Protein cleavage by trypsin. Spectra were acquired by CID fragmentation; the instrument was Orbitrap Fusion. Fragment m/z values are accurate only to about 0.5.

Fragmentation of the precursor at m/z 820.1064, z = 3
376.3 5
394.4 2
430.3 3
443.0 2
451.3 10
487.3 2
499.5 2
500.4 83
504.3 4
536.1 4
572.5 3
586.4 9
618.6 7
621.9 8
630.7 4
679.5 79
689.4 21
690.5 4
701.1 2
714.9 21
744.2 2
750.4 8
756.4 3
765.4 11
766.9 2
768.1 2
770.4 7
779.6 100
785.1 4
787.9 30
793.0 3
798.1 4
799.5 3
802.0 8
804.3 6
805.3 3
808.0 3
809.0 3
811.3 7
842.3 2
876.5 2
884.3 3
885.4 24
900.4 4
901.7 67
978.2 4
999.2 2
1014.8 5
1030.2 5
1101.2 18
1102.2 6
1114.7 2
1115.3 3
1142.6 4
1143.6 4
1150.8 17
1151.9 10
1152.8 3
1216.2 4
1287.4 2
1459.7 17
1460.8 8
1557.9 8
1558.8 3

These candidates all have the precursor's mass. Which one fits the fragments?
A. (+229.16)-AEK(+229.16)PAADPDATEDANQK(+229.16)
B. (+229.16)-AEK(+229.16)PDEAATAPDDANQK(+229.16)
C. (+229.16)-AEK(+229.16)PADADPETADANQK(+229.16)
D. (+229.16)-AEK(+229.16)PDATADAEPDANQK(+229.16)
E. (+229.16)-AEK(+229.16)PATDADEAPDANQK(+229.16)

Option: D; peptide: (+229.16)-AEK(+229.16)PDATADAEPDANQK(+229.16). Totals of matched b and y ions: 13 for A, 18 for B, 14 for C, 29 for D and 24 for E.

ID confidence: very high, 99%
Explained peaks: {"b11(2+)": 779.6, "b5(2+)": 500.4, "b9(2+)": 679.5, "y6": 901.7, "y13(2+)": 787.9, "b13(2+)": 885.4, "b10(2+)": 714.9, "y4": 689.4, "y12": 1459.7, "y6(2+)": 451.3, "b7(2+)": 586.4, "y12 isotope": 1460.8, "b11": 1557.9, "b8(2+)": 621.9, "y3": 618.6, "y5": 804.3, "y1": 376.3, "b15(2+)": 978.2, "y4 isotope": 690.5, "y2": 504.3, "b2": 430.3, "b11 isotope": 1558.8, "y5 isotope": 805.3, "y2-NH3": 487.3}